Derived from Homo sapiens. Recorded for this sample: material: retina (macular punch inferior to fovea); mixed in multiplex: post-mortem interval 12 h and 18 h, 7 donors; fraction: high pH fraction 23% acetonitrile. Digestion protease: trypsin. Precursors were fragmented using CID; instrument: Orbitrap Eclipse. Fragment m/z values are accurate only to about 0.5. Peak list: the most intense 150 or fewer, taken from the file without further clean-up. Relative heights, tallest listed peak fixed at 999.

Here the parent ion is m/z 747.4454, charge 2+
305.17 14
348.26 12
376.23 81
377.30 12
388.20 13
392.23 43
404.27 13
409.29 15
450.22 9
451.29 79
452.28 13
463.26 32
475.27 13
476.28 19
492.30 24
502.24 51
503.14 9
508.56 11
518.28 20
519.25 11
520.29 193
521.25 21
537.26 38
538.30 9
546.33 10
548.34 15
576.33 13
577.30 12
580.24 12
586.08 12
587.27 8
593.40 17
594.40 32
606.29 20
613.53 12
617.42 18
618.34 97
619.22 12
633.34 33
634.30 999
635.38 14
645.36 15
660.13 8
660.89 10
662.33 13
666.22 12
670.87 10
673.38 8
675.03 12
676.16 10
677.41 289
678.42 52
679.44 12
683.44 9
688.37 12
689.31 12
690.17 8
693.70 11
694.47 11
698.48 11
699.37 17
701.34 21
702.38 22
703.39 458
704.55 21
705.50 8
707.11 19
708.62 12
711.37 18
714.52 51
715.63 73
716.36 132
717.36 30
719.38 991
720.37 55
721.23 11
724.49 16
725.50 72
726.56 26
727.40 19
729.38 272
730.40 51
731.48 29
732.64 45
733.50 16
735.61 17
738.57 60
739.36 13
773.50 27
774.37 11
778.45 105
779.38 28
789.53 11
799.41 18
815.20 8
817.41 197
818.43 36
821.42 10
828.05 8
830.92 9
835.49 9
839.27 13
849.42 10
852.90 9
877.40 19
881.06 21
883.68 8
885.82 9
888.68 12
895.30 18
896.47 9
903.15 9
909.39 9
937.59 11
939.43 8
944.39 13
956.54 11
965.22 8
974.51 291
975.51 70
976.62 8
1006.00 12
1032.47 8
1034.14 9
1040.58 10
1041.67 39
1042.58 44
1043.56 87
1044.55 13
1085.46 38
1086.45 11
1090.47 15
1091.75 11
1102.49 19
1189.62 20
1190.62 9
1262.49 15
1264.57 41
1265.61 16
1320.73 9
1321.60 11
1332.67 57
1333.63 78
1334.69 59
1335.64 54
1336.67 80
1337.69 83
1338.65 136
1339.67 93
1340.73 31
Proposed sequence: [+304.2071]-SQPVTPEK[+304.2071]
Match confidence: 0.99
Formula: C54[13C]14H114N12[15N]4O20 | Mass error: +1.1 ppm | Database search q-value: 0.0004 | Protein match: Telomeric repeat-binding factor 1 (TERF1, P54274) | Position in protein: 367-374 | Stretches of unproven order: P3-V4, P6-E7
Peaks accounted for:
- 392.23: b1
- 451.29: y1
- 452.28: y1+i
- 492.30: a2
- 502.24: b2-18
- 503.14: b2-18+i
- 520.29: b2
- 521.25: b2+i
- 677.41: y3
- 678.42: y3+i
- 716.36: b4
- 717.36: b4+i
- 738.57: precursor-18^2
- 778.45: y4
- 779.38: y4+i
- 817.41: b5
- 818.43: b5+i
- 974.51: y6
- 975.51: y6+i
- 1043.56: b7
- 1044.55: b7+i